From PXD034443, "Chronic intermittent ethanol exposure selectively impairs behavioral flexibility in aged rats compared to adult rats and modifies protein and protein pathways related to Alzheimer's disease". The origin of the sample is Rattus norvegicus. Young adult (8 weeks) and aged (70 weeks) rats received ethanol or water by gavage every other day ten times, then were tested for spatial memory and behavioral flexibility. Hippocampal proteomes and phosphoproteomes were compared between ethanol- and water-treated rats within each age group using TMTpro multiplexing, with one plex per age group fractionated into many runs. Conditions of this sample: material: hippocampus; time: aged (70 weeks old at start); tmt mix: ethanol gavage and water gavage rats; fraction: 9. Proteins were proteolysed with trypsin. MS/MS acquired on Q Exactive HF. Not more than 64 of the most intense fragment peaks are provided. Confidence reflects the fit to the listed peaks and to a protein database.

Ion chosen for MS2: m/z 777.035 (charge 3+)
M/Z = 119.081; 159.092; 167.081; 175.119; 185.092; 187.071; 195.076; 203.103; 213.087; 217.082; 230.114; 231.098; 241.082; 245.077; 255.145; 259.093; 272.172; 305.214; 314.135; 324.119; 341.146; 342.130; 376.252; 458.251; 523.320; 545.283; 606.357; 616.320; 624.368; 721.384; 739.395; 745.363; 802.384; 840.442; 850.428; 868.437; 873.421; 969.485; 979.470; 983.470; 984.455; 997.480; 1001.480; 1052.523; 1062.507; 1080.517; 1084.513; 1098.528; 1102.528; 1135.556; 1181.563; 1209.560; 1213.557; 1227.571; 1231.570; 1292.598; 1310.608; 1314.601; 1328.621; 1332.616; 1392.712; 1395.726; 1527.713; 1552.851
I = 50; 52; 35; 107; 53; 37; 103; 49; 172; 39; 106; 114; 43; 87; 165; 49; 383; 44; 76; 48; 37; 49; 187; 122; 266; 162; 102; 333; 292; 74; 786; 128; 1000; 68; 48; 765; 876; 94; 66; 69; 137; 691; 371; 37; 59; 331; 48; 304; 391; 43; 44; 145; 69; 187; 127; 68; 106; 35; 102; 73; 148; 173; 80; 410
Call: [+304.2071]-AFTDEETETQAGEASWPR
Estimated probability: 99%
Runners-up: none found
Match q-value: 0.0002
Measured neutral mass: 2328.083 Da
Ion assignments:
imm. W: 159.092
y1: 175.119
internal GE: 187.071
internal ET-CO: 203.103
internal ET-H2O: 213.087
internal TD: 217.082
internal TQ: 230.114
internal ET: 231.098
internal EE-H2O: 241.082
internal DE: 245.077
y2-NH3: 255.145
internal EE: 259.093
y2: 272.172
whole tag: 305.214
b1: 376.252
y3: 458.251
b2: 523.320
y4: 545.283
b3-H2O: 606.357
y5: 616.320
b3: 624.368
b4-H2O: 721.384
b4: 739.395
y6: 745.363
y7: 802.384
a5: 840.442
b5-H2O: 850.428
b5: 868.437
y8: 873.421
a6: 969.485
b6-H2O: 979.470
y9-H2O: 983.470
y9-NH3: 984.455
b6: 997.480
y9: 1001.480
b7-H2O: 1080.517
y10-H2O: 1084.513
b7: 1098.528
y10: 1102.528
b8-H2O: 1209.560
y11-H2O: 1213.557
b8: 1227.571
y11: 1231.570
b9-H2O: 1310.608
y12-H2O: 1314.601
b9: 1328.621
y12: 1332.616
b11: 1527.713